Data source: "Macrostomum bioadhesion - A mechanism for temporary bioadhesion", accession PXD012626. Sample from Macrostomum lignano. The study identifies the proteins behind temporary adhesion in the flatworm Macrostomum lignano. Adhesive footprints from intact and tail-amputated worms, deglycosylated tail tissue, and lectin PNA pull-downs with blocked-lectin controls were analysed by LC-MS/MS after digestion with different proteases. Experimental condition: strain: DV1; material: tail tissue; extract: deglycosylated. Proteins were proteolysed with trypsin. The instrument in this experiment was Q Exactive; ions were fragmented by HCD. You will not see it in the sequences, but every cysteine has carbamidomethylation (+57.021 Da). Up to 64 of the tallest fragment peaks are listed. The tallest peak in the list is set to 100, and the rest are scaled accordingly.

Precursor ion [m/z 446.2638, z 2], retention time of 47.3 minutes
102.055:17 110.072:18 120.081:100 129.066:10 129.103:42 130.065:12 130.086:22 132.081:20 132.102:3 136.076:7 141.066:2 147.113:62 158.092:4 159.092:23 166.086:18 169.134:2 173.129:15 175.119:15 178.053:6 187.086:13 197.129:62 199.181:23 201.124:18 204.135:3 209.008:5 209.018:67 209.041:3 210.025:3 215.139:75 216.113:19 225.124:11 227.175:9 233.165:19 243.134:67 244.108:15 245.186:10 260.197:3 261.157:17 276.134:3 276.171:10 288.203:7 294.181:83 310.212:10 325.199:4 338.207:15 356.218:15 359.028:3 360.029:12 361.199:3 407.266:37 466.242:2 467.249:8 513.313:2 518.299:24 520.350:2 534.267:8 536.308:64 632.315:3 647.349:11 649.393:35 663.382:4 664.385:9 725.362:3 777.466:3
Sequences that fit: {"ELIEIFK": 0.99}
Modified residues: none
Formula: C43H70N8O12
Monoisotopic mass: 890.5113 Da
Backbone bonds with an ion: 5 of 6
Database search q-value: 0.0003
Order taken from the database: E1-L2
Ions assigned:
147.11 y1
294.18 y2
407.27 y3
536.31 y4
649.39 y5
325.20 y5++
243.13 b2
356.22 b3
129.10 y1-H2O
130.09 y1-NH3
276.17 y2-H2O
518.30 y4-H2O
225.12 b2-H2O
338.21 b3-H2O
467.25 b4-H2O
102.06 a1
215.14 a2
199.18 internal LI-CO
227.18 internal LI
120.08 imm. F